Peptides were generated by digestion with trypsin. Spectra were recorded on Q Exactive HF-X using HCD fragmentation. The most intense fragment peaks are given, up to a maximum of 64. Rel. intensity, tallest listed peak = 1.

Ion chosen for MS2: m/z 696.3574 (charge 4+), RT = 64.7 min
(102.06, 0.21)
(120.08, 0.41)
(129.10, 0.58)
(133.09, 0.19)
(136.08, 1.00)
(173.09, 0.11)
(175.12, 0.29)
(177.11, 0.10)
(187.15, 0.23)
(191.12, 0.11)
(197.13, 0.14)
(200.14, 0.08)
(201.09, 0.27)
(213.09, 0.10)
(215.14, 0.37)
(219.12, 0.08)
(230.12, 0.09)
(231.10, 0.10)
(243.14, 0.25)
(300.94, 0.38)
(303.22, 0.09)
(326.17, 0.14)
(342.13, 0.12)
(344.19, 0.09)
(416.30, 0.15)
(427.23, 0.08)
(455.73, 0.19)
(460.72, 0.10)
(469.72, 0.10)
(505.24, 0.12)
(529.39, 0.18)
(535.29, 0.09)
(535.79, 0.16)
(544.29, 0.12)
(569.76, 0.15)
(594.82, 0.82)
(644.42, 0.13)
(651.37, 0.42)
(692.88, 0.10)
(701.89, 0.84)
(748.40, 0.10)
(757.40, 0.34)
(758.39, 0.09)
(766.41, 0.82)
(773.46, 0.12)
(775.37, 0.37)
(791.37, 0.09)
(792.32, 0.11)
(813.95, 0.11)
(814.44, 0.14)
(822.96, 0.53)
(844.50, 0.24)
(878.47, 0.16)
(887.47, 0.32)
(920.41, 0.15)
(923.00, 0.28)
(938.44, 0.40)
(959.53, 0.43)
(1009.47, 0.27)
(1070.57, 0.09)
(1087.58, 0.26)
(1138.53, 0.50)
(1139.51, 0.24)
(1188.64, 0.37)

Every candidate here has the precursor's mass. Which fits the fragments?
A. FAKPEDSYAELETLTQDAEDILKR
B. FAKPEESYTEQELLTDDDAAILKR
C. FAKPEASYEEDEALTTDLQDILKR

A, that is, FAKPEDSYAELETLTQDAEDILKR. Matched b and y fragment ions: 25 for A, 4 for B and 6 for C.

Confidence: 99%
Matched peaks:
102.06 imm E
120.08 imm F
136.08 imm Y
173.09 int. AE-28
175.12 y1
187.15 int. TL-28
191.12 a2
197.13 int. TL-18
200.14 y3-17(2+)
201.09 int. AE
213.09 int. ET-18
215.14 int. TL
219.12 b2
230.12 int. TQ
231.10 int. ET
243.14 int. EL
303.22 y2
326.17 int. LET-18
342.13 int. PED
344.19 int. LET
416.30 y3
460.72 b8-18(2+)
469.72 b8(2+)
505.24 b9(2+)
529.39 y4
535.29 y9-18(2+)
535.79 y9-17(2+)
544.29 y9(2+)
569.76 b10(2+)
594.82 y10(2+)
644.42 y5
651.37 y11(2+)
692.88 y12-18(2+)
701.89 y12(2+)
757.40 y13-18(2+)
766.41 y13(2+)
773.46 y6
775.37 b7
813.95 y14-18(2+)
814.44 y14-17(2+)
822.96 y14(2+)
844.50 y7
878.47 y15-18(2+)
887.47 y15(2+)
923.00 y16(2+)
938.44 b8
959.53 y8
1009.47 b9
1087.58 y9
1138.53 b10
1188.64 y10